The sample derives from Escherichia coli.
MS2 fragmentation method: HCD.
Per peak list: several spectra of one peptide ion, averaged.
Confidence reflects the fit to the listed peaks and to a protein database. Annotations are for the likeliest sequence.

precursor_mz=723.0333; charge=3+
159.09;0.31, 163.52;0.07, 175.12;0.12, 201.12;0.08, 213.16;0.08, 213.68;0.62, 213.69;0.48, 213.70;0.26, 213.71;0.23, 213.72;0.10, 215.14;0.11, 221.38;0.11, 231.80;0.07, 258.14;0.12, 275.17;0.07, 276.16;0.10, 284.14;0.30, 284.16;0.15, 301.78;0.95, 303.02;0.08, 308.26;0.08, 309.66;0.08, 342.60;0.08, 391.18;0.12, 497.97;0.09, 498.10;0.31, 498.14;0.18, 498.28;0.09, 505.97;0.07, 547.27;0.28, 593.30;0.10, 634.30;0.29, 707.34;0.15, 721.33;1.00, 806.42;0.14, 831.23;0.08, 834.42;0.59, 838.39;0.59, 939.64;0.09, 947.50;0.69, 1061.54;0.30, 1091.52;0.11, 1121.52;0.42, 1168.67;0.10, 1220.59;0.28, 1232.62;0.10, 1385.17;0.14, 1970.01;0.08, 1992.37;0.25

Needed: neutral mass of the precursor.
From (m/z − 1.00728) × 3 we get 2166.078 Da.

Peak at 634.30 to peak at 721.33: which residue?
Peak-to-peak difference 87.03; matches serine (S), residue mass 87.03.

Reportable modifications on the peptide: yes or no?
Modifications to report: none.

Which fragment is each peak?
276.16 y2, 391.18 y3, 547.27 y5, 634.30 y6, 721.33 y7, 834.42 y8, 947.50 y9, 593.30 b5, 707.34 b6, 838.39 b7, 1121.52 b9, 1220.59 b10, 258.14 y2-H2O, 201.12 int(LS), 213.16 int(VI), 284.14 int(PW), 159.09 immonium W

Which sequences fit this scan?
LNDHINMPWVILSSGVDEK
Match confidence: 99%

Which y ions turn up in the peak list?
y2, y3, y5, y6, y7, y8 and y9.